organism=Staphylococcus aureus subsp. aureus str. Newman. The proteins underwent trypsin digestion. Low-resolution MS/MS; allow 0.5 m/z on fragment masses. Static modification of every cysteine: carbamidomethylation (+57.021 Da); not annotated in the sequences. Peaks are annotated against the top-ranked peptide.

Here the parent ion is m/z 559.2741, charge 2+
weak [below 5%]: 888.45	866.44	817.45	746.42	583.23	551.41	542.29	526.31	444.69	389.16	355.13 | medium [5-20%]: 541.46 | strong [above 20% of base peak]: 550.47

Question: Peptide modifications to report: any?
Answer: Reportable modification: yes; a heavy SILAC label on R10.

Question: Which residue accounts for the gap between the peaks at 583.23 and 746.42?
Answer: The distance between the peaks is 163.19, which fits the residue mass of tyrosine (Y), 163.06.

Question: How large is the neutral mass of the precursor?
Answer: 1116.534 Da, the result of (m/z minus 1.00728) times 2.

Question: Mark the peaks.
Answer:
526.31,y4
583.23,y5
746.42,y6
888.45,y8
550.47,precursor-H2O++

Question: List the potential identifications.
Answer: QTAAYGHFGR(+10) (prob. 0.99)